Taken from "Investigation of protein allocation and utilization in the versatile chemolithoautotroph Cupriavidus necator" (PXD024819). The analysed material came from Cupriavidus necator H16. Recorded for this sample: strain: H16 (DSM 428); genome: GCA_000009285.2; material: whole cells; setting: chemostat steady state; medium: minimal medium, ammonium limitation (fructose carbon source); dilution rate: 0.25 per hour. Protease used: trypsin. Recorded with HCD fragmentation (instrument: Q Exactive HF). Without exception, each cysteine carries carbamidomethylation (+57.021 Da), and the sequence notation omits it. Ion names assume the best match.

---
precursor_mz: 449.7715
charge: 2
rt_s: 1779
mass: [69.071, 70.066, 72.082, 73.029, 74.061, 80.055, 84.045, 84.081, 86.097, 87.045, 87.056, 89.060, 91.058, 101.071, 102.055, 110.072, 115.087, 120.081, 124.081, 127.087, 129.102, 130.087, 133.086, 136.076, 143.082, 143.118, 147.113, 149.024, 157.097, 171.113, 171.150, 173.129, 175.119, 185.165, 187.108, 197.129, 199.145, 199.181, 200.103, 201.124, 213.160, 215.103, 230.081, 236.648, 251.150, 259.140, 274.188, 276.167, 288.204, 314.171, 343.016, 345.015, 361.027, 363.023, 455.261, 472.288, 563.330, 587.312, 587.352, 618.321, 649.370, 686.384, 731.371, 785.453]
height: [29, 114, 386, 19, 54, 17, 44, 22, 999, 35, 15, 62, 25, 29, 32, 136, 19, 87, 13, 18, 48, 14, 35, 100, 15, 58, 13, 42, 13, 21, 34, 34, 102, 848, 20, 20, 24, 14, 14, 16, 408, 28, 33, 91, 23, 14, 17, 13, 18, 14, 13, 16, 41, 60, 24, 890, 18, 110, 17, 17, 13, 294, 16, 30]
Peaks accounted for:
| m/z | ion |
|---|---|
| 175.119 | y1 |
| 276.167 | y2 |
| 472.288 | y4 |
| 236.648 | y4^2+ |
| 587.312 | y5 |
| 686.384 | y6 |
| 785.453 | y7 |
| 213.160 | b2 |
| 259.140 | y2-NH3 |
| 455.261 | y4-NH3 |
| 185.165 | a2 |
| 171.150 | int VV-CO |
| 173.129 | int VT-CO |
| 187.108 | int VD-CO |
| 197.129 | int PV |
| 199.145 | int VV |
| 201.124 | int VT |
| 215.103 | int VD |
| 314.171 | int VVD |
| 70.066 | imm(P) |
| 72.082 | imm(V) |
| 74.061 | imm(T) |
| 86.097 | imm(L/I) |
Possible peptides: {"IVVDPVTR": 0.99}
Chemical formula: C40H71N11O12 | Calculated mass: 897.5284 Da | Precursor error: +0.1 ppm | Bonds covered: 6 of 7 | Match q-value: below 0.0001 | Observed mass: 897.528 Da